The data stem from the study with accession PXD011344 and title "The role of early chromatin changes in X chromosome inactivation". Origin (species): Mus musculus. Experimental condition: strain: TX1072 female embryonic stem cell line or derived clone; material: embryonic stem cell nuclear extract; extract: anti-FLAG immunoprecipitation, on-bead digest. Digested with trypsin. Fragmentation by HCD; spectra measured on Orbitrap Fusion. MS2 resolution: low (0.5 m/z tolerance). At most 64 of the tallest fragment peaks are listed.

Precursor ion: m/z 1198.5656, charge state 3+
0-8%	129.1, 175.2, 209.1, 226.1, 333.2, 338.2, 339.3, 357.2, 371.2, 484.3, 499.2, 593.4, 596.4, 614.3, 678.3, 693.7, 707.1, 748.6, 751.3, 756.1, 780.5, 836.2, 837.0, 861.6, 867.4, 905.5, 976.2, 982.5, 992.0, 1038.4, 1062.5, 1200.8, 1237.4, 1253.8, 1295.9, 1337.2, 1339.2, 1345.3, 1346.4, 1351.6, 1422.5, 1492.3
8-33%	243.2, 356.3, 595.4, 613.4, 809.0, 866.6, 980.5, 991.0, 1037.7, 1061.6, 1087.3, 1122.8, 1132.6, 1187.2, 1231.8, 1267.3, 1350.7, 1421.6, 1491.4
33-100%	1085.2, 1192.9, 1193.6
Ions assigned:
- y1, 175.2
- b2-NH3, 226.1
- b2, 243.2
- y3, 333.2
- b3-H2O, 338.2
- b3, 356.3
- b3 M+1, 357.2
- b4, 484.3
- b5-H2O, 595.4
- b5, 613.4
- b5 M+1, 614.3
- y6, 678.3
- b14 2+, 751.3
- b15 2+, 809.0
- b16 2+ or y17-H2O 2+, 866.6
- y8, 905.5
- b18 2+ or y19-H2O 2+, 980.5
- b19 2+, 1037.7
- y10, 1061.6
- y10 M+1, 1062.5
- b20 2+, 1087.3
- b21 2+, 1122.8
- y11, 1132.6
- parent-H2O 3+, 1192.9
- b23 2+, 1231.8
- b24 2+, 1267.3
- b26 2+, 1345.3
- y13, 1350.7
- y13 M+1, 1351.6
- y14, 1421.6
- y14 M+1, 1422.5
- y29 2+, 1491.4
Sequences that fit:
- NKLKEPGGGSFRDDDDINDVASMAGVNLSEESAR, 0.99
Modifications: none
Monoisotopic mass: 3592.6700 Da
Intensity explained: 55%
Protein match: TATA-box binding protein associated factor 4 (Taf4, E9QAP7)
Neutral mass: 3592.675 Da